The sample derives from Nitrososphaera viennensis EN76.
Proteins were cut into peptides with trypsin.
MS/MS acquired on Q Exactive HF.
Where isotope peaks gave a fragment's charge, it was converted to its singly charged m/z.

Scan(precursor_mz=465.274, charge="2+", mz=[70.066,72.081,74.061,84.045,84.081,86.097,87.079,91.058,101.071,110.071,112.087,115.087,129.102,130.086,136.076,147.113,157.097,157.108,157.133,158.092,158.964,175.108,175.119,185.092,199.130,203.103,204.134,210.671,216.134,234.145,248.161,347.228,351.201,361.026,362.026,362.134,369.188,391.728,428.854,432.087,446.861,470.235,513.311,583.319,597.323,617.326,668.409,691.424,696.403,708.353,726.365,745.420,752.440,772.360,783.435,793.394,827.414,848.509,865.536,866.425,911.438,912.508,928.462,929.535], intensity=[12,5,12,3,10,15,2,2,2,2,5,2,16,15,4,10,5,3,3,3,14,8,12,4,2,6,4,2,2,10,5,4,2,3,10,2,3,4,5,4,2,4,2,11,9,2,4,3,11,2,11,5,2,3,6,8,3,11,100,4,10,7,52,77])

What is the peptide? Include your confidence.
RPDTILSK
ID confidence: 99%
Alternative assignments: n/a

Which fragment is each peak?
- y1+, 147.113
- y2+, 234.145
- y3+, 347.228
- b3+, 369.188
- b4+, 470.235
- b5+, 583.319
- b6+, 696.403
- b7+, 783.435
- y1-H2O+, 129.102
- y1-NH3+, 130.086
- y2-H2O+, 216.134
- a6+, 668.409
- precursor+, 929.535
- immonium P, 70.066
- immonium T, 74.061
- immonium K-NH3, 84.081
- immonium L/I, 86.097
- immonium R-NH3, 112.087

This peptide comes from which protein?
Large ribosomal subunit protein uL13 (rpl13p, A0A060HEZ5), residues 81 to 88.

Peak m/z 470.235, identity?
The ion observed at m/z 470.235 is b4+. It represents the first 4 residues (RPDT), charge 1+.

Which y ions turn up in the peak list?
y1, y2 and y3.

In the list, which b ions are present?
b3, b4, b5, b6 and b7.